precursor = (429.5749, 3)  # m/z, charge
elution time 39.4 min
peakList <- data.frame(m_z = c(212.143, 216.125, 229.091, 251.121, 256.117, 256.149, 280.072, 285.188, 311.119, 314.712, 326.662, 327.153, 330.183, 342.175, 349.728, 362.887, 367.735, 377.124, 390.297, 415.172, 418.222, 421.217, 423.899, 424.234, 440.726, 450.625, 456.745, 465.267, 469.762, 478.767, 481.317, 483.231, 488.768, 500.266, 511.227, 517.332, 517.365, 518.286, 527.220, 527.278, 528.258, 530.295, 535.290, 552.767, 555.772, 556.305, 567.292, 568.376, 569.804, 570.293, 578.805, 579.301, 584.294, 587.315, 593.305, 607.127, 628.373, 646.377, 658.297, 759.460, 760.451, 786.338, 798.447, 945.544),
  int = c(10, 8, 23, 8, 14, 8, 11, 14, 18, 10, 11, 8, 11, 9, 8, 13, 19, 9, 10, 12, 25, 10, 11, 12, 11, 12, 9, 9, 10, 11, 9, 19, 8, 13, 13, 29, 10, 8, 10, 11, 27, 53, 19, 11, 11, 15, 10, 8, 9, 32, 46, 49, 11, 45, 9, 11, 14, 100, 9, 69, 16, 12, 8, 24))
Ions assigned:
y4 517.332
y5 +E 646.377
y6 +I 759.460
y7 +W 945.544
y8++ +N 530.295
y9++ +N 587.315
b3 +INN 342.175
b4 +W 528.258
y5-H2O 628.373
y9-NH3++ 578.805
b4-NH3 511.227
precursor-NH3+++ 423.899
internal NNW 415.172
precursor-NH3+++ 13C 424.234
First choice: INNWIEEIKK (99%)
PTMs: none
Mass error: -0.1 ppm
Share of listed intensity explained: 42%
Backbone bonds with an ion: 6 of 9
From protein: Flavodoxin (fldA, A0A076INL0)
Location: 156-165
Organism: Phocaeicola dorei
Precursor neutral mass: 1285.703 Da

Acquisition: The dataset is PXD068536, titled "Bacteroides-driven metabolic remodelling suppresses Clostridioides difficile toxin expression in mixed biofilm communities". The sample analysed here came from Phocaeicola dorei CL02T00C15. Recorded for this sample: strain: CL02T00C15; medium: SAB+ broth. Proteins were cut into peptides with trypsin. The instrument used was timsTOF Pro.